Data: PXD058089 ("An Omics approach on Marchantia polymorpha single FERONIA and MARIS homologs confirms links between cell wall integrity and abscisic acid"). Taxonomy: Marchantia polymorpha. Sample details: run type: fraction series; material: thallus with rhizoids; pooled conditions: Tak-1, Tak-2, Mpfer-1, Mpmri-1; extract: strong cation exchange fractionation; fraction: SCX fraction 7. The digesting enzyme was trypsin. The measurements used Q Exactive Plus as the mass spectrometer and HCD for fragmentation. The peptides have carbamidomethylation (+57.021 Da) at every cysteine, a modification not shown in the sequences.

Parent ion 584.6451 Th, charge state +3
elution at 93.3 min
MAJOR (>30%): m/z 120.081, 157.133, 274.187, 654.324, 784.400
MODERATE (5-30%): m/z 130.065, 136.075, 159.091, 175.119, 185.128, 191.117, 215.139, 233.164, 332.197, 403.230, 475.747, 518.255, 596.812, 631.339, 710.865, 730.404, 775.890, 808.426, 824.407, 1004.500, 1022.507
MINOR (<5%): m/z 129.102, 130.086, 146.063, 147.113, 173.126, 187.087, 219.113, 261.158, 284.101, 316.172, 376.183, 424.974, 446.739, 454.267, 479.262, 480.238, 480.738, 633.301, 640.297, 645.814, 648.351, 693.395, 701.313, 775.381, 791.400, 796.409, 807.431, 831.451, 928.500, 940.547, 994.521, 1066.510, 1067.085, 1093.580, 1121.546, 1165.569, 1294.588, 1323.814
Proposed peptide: AIFLDLEPTVIDEVR with a sodium ion in place of a proton (+21.982 Da); the site is not settled
Estimated probability: 0.90
Observed mass: 1750.913 Da
Labelled peaks:
* 120.081 = imm. F
* 157.133 = a2+
* 175.119 = y1+
* 185.128 = b2+
* 233.164 = internal IF-CO
* 261.158 = internal IF
* 274.187 = y2+
* 316.172 = y5++
* 332.197 = b3+
* 376.183 = internal FLD
* 403.230 = y3+
* 518.255 = y4+
* 596.812 = y10++
* 631.339 = y5+
* 645.814 = y11-NH3++
* 654.324 = y11++
* 710.865 = y12++
* 730.404 = y6+
* 775.890 = y13-NH3++
* 784.400 = y13++
* 824.407 = b7+
* 831.451 = y7+
* 928.500 = y8+
* 994.521 = a9+
* 1004.500 = b9-H2O+
* 1022.507 = b9+